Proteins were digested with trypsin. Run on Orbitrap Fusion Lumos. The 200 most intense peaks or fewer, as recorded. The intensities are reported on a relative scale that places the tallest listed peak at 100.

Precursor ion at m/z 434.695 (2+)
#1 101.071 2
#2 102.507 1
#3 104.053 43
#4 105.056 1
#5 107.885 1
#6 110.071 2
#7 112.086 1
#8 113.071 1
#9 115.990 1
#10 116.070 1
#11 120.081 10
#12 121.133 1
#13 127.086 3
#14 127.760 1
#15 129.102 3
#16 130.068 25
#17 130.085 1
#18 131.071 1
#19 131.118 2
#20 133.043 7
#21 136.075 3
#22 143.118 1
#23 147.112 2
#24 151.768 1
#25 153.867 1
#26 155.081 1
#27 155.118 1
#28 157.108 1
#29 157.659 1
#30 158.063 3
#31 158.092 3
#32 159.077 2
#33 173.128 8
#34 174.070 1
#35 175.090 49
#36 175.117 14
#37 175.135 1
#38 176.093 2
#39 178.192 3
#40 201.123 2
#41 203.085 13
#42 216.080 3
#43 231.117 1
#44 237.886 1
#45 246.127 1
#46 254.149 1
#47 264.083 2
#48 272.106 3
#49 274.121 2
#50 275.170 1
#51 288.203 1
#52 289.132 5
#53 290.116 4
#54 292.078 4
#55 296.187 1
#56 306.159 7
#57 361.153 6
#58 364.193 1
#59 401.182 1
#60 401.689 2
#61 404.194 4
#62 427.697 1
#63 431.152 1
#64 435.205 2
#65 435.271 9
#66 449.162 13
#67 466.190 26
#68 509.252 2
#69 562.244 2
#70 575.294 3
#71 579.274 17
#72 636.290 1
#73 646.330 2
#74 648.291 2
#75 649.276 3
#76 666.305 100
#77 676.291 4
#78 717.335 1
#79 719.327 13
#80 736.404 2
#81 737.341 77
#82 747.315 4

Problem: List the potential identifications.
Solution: MASLC(cam)MR (prob. 99%)

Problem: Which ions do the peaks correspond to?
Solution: 104.053 (imm(M)); 105.056 (imm(M) M+1); 112.086 (imm(R-NH3)); 133.043 (imm(C(cam))); 157.108 (y1-H2O); 158.092 (y1-NH3); 159.077 (AS internal); 173.128 (SL-CO internal); 175.090 (a2); 175.117 (y1); 176.093 (a2 M+1); 201.123 (SL internal); 203.085 (b2); 246.127 (LC(cam)-CO internal); 264.083 (C(cam)M-CO internal); 272.106 (b3-H2O); 274.121 (LC(cam) internal); 289.132 (y2-NH3); 290.116 (b3); 292.078 (C(cam)M internal); 306.159 (y2); 361.153 (SLC(cam) internal); 449.162 (y3-NH3); 466.190 (y3); 562.244 (y4-NH3); 579.274 (y4); 648.291 (y5-H2O); 649.276 (y5-NH3); 666.305 (y5); 719.327 (y6-H2O); 737.341 (y6)